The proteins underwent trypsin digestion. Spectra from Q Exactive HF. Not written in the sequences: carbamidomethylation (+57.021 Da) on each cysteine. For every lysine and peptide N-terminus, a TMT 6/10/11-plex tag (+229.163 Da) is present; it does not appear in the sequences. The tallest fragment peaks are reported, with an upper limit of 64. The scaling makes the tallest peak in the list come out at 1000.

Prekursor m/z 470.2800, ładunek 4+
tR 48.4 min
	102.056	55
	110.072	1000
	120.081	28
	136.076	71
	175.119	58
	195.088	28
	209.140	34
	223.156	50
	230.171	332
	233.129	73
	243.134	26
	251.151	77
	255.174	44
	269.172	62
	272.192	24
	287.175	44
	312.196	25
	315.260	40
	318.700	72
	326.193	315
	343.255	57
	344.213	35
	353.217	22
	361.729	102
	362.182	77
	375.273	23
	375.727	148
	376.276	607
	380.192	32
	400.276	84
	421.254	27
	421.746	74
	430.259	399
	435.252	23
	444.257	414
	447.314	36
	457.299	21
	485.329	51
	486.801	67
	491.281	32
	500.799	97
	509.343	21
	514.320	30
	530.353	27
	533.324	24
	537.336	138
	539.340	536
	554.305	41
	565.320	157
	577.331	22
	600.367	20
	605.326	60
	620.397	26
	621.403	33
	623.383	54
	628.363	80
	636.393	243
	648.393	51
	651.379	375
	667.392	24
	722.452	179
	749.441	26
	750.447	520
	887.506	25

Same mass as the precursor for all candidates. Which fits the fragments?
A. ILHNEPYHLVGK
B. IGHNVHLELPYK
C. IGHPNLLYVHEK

Candidate B.

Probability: 99%
Labelled peaks: immonium E 102.056; immonium H 110.072; immonium Y 136.076; GH internal 195.088; HL-CO internal 223.156; intact tag 230.171; LE internal 243.134; HL internal 251.151; b3²⁺ 269.172; a1 315.260; y3²⁺ 318.700; b4²⁺ 326.193; b1 343.255; HLE-H2O internal 362.182; b5²⁺ 375.727; y1 376.276; HLE internal 380.192; b2 400.276; b6-H2O²⁺ 435.252; b6²⁺ 444.257; b7²⁺ 500.799; a3 509.343; b3 537.336; y2 539.340; b8²⁺ 565.320; a4 623.383; y3 636.393; b4 651.379; a5 722.452; b5 750.447; b6 887.506